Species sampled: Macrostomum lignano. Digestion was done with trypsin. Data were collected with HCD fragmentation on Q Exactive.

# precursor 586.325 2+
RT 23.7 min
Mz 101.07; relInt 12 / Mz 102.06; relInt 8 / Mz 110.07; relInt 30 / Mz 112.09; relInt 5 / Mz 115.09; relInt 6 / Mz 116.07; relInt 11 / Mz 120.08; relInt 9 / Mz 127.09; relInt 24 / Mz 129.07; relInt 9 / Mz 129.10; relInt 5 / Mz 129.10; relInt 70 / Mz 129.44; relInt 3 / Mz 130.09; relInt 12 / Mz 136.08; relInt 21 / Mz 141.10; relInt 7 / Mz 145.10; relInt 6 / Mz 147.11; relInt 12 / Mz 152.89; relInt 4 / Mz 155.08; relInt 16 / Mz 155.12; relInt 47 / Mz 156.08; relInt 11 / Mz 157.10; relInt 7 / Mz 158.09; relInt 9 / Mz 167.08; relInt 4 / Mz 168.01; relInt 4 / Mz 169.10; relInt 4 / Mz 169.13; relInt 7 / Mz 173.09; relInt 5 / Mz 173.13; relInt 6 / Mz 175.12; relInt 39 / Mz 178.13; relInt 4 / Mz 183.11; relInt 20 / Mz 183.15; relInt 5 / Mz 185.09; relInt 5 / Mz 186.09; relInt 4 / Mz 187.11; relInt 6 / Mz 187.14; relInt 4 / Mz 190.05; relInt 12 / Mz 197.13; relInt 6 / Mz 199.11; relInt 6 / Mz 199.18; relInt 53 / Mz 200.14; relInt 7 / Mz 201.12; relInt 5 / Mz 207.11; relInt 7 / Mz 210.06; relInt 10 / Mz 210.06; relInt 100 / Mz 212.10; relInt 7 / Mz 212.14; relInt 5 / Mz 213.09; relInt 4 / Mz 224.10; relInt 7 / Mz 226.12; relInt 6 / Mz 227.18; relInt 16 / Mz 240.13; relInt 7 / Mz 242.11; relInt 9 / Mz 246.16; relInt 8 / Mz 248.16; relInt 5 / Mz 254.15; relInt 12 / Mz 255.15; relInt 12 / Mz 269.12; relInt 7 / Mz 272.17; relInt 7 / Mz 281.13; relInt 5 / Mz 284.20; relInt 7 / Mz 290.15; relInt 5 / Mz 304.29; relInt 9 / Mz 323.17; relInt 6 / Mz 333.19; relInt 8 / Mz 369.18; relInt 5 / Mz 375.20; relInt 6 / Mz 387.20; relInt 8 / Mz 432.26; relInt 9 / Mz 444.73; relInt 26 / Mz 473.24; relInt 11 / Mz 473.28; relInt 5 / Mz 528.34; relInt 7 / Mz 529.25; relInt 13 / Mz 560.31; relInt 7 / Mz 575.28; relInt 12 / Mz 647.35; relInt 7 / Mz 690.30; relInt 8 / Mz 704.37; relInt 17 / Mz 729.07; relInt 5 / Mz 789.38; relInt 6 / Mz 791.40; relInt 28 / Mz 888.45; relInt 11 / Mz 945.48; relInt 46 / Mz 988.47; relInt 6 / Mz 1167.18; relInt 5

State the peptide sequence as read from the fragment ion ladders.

At charge 2+, a precursor m/z of 586.325 gives a neutral mass of 1170.635 Da.

We read the y series from the C-terminus, starting from water plus a proton (19.018):
y1 175.12: +156.10 = R
y3 333.19: +158.07 = a gap that could be A + S, or G + T
y4 432.26: +99.07 = V
y5 560.31: +128.05 = Q
y6 647.35: +87.04 = S
y7 704.37: +57.02 = G
y8 791.40: +87.03 = S
y9 888.45: +97.05 = P
y10 945.48: +57.03 = G
Delta (MH+ - last y): 226.16 = tentatively L/I + L/I

b ions in order from the N-terminus, measured from a proton (1.007):
b2 227.18: +226.17 = tentatively L/I + L/I
b3 284.20: +57.02 = G

Sequence with mass gaps: <gap 226.17>GPSGSQV<gap 158.07>R.

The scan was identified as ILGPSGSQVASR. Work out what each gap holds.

IL weighs 226.168, for the gap of 226.17.
AS weighs 158.069, for the gap of 158.07.
The peptide's calculated mass is 1170.636 Da.

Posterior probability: 99%
Annotation:
| m/z | ion |
|---|---|
| 175.12 | y1 |
| 333.19 | y3 |
| 432.26 | y4 |
| 560.31 | y5 |
| 647.35 | y6 |
| 704.37 | y7 |
| 791.40 | y8 |
| 888.45 | y9 |
| 444.73 | y9 2+ |
| 945.48 | y10 |
| 473.24 | y10 2+ |
| 227.18 | b2 |
| 284.20 | b3 |
| 158.09 | y1-NH3 |
| 387.20 | y8-H2O 2+ |
| 199.18 | a2 |
| 224.10 | internal-GPS-H2O |
| 242.11 | internal-GPS |
| 101.07 | Q immonium |
| 112.09 | R-NH3 immonium |